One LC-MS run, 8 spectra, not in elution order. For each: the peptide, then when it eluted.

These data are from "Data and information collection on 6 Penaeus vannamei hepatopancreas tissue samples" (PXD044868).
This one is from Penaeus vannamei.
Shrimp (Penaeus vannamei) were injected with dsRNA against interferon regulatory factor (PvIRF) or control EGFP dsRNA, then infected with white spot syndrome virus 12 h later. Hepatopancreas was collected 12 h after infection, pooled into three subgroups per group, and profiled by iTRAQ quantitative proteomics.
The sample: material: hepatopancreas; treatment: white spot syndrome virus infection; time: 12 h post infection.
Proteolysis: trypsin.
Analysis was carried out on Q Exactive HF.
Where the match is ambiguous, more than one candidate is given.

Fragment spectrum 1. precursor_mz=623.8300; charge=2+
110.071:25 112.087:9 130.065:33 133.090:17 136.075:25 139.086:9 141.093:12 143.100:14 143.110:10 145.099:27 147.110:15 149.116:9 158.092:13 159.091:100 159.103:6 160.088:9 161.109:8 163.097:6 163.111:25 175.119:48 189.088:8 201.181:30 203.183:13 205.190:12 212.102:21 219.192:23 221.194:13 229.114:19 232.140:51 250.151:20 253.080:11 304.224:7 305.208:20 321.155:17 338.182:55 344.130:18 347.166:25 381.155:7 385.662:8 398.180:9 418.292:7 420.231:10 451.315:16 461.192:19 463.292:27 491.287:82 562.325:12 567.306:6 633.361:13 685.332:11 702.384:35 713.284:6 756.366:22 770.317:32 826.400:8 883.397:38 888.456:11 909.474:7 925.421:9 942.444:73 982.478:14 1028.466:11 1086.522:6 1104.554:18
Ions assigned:
y1 +R	175.119
y2 +Y	338.182
y5 +AFE	685.332
y6 +A	756.366
b1 +[iTRAQ8plex]-W	491.287
b2 +A	562.325
b3 +A	633.361
b5 +FE	909.474
y1-NH3	158.092
y2-NH3	321.155
a1	463.292
immonium R-NH3	112.087
immonium Y	136.075
immonium W	159.091
Best candidate: [iTRAQ8plex]-WAAFEYR
Assignment confidence: 0.95
Retention time: 46.4 min

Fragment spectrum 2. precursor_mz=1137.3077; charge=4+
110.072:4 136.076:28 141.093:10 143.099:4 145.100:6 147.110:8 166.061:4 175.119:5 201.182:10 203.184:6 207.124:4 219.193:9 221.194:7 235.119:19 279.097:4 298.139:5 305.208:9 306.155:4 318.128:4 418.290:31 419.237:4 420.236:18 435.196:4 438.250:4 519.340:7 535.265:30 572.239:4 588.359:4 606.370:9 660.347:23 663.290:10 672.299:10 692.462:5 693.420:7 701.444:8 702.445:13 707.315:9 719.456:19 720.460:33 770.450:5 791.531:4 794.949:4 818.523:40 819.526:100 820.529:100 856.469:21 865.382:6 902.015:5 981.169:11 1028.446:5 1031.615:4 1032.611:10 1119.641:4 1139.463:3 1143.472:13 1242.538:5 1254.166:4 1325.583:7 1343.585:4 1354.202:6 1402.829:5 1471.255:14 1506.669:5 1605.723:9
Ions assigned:
y1 +R	175.119
y3 +PF	419.237
y6 +PGS	660.347
y8 +PV	856.469
y11 +GGK[iTRAQ8plex]	1402.829
y12^2+ +W	794.949
y14^2+ +IT	902.015
y21^2+	1254.166
y23^2+ +AE	1354.202
y25^2+ +PH	1471.255
y25^3+	981.169
b1 +[iTRAQ8plex]-D	420.236
b2 +N[Deamidated]	535.265
b4 +GD	707.315
b6 +GT	865.382
b7 +Y	1028.446
b8 +D	1143.472
b9 +V	1242.538
b10 +T	1343.585
b11 +Y	1506.669
b12 +V	1605.723
b10-H2O	1325.583
int PHA	306.155
int PHAE	435.196
immonium H	110.072
immonium Y	136.076
Best candidate: [iTRAQ8plex]-DN[Deamidated]GDGTYDVTYVPHAEGTMQTADITWGGK[iTRAQ8plex]PVPGSPFR
Assignment confidence: 0.99
Retention time: 47.1 min

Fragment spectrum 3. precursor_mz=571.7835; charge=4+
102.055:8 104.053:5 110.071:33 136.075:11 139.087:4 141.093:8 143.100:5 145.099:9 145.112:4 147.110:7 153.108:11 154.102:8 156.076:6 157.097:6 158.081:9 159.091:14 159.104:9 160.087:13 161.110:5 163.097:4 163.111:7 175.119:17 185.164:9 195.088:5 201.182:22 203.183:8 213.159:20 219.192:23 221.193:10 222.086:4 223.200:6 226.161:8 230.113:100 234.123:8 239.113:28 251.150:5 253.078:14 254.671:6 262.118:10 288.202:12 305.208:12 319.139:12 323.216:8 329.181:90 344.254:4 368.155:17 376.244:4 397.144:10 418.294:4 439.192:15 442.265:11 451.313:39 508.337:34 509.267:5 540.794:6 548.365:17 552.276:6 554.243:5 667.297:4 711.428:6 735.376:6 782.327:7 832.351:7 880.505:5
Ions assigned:
y1 +K[iTRAQ8plex]	451.313
y1^2+	226.161
y2 +G	508.337
y2^2+	254.671
y6	880.505
b2 +TH	239.113
b3 +E	368.155
b4 +A	439.192
b5 +I	552.276
b6 +D	667.297
b7 +D	782.327
b15^2+	832.351
int HSGD	397.144
immonium E	102.055
immonium H	110.071
immonium W	159.091
Best candidate: THEAIDDEGWLHSGDIGK[iTRAQ8plex]
Assignment confidence: 0.99
Retention time: 36.5 min

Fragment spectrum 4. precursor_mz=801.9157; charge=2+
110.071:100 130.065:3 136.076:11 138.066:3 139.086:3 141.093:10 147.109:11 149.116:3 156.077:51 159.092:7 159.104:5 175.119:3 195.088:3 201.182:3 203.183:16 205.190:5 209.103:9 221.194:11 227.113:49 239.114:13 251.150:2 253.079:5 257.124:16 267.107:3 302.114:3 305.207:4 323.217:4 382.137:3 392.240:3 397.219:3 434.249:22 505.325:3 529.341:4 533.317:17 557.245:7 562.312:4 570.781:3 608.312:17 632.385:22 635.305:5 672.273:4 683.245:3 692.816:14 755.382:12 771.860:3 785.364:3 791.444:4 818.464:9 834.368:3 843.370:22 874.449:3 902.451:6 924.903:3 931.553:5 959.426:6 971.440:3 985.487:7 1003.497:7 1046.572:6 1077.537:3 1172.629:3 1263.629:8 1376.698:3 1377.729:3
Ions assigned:
y2 +HA	227.113
y4 +GI	397.219
y5 +C[Carbamidomethyl]	557.245
y6 +D	672.273
y7 +I	785.364
y8 +W	971.440
b1 +[iTRAQ8plex]-E	434.249
b2 +V	533.317
b3 +V	632.385
b4 +W	818.464
b5 +I	931.553
b6 +D	1046.572
b8 +C[Carbamidomethyl]G	1263.629
b9 +I	1376.698
y2-H2O	209.103
a2	505.325
int IH	251.150
immonium H	110.071
immonium W	159.092
Best candidate: [iTRAQ8plex]-EVVWIDC[Carbamidomethyl]GIHA
Assignment confidence: 0.99
Retention time: 47.8 min

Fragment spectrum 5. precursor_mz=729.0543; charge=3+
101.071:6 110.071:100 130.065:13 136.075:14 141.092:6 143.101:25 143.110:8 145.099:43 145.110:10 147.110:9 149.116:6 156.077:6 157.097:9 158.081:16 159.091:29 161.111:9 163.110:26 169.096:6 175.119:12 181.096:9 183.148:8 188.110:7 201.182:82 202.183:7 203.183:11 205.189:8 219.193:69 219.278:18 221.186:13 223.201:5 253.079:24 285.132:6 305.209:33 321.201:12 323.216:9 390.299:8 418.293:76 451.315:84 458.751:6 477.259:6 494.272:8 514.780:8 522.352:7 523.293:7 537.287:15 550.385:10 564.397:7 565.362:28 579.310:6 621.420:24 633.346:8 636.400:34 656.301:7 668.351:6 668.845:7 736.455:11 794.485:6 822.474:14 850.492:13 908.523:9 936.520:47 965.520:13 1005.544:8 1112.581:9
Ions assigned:
y1 +K[iTRAQ8plex]	451.315
y2 +I	564.397
y3 +G	621.420
y4 +N[Deamidated]	736.455
y5 +N	850.492
y6 +D	965.520
y7 +F	1112.581
b1 +[iTRAQ8plex]-I	418.293
b2 +F	565.362
b3 +A	636.400
b4 +W	822.474
b5 +N	936.520
b6^2+ +H	537.287
b8^2+ +FD	668.351
a1	390.299
a4	794.485
a5	908.523
int HF	285.132
immonium H	110.071
immonium W	159.091
whole tag	305.209
Best candidate: [iTRAQ8plex]-IFAWNHFDNN[Deamidated]GIK[iTRAQ8plex]
Assignment confidence: 0.98
Retention time: 49.7 min

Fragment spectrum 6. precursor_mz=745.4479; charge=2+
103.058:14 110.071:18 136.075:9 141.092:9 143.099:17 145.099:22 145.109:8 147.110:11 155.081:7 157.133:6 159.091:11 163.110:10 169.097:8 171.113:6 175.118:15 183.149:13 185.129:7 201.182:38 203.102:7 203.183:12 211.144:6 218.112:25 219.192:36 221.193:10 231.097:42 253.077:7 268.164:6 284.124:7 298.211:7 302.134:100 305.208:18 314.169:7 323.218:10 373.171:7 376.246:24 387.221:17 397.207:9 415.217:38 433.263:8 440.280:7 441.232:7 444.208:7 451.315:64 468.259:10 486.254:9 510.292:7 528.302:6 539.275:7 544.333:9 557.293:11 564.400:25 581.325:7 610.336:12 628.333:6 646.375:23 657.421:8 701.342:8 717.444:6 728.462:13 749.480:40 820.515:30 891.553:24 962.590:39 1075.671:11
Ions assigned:
y1 +K[iTRAQ8plex]	451.315
y2 +I	564.400
y4 +GQ	749.480
y5 +A	820.515
y6 +A	891.553
y7 +A	962.590
y8 +I	1075.671
b2 +TE	231.097
b3 +A	302.134
b4 +L	415.217
b5 +I	528.302
b3-H2O	284.124
b4-H2O	397.207
b5-H2O	510.292
b6-H2O	581.325
a2	203.102
a4	387.221
int AL-CO	157.133
int AL	185.129
int ALI	298.211
int EAL	314.169
Best candidate: TEALIAAAGQIK[iTRAQ8plex]
Assignment confidence: 0.99
Retention time: 39.0 min

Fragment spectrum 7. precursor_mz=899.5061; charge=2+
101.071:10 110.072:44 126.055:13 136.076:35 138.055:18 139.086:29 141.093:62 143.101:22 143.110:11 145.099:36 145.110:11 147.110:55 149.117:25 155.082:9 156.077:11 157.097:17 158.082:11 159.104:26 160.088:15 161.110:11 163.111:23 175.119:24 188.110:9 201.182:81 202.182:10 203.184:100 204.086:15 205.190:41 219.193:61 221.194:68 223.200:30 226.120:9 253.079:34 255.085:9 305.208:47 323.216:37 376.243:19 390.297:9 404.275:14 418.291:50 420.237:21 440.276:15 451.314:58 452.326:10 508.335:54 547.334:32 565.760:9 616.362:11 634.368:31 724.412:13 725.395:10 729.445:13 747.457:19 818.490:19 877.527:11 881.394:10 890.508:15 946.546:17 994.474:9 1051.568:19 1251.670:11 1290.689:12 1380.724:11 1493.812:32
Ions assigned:
y1 +K[iTRAQ8plex]	451.314
y2 +G	508.335
y4 +TD	724.412
y7 +AQQ	1051.568
y9 +SI	1251.670
y10 +E	1380.724
b1 +[iTRAQ8plex]-L	418.291
b2 +E	547.334
b3 +S	634.368
b4 +I	747.457
b5 +A	818.490
b6 +Q	946.546
b9 +QTD	1290.689
b3-H2O	616.362
b4-H2O	729.445
a1	390.297
precursor-H2O^2+	890.508
immonium Q	101.071
Best candidate: [iTRAQ8plex]-LESIAQQTDGK[iTRAQ8plex]
Assignment confidence: 0.99
Retention time: 37.5 min

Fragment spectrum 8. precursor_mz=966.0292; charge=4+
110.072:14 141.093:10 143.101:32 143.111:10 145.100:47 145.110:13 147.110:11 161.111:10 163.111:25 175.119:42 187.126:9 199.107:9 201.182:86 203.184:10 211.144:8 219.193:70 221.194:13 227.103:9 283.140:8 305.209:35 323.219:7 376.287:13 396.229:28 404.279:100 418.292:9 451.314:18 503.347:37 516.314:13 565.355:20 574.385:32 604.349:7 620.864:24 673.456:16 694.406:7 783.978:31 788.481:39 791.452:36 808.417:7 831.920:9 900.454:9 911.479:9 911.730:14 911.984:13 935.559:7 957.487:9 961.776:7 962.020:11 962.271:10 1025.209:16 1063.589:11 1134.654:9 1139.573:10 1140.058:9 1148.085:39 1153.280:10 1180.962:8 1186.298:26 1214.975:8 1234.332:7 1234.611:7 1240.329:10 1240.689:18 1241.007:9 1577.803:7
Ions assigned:
y1 +R	175.119
y4 +IVE	516.314
y6 +YE	808.417
y7^2+ +K[iTRAQ8plex]	620.864
y10^2+ +FC[Carbamidomethyl]D	831.920
y11^2+ +H	900.454
y12^2+ +N	957.487
y16^2+	1148.085
y20^3+	1025.209
y24^3+	1153.280
b1 +[iTRAQ8plex]-V	404.279
b2 +V	503.347
b3 +A	574.385
b4 +V	673.456
b5 +D	788.481
b6 +F	935.559
b7 +Q	1063.589
b8 +A	1134.654
b9^2+ +K[iTRAQ8plex]	783.978
y16-NH3^2+	1139.573
a1	376.287
precursor-NH3^4+	961.776
int PNA	283.140
immonium H	110.072
precursor-NH3^4+ isotope	962.020
precursor-NH3^4+ 2nd isotope	962.271
Best candidate: [iTRAQ8plex]-VVAVDFQAK[iTRAQ8plex]PNAVNHFC[Carbamidomethyl]DK[iTRAQ8plex]YEIVER
Assignment confidence: 0.99
Retention time: 42.4 min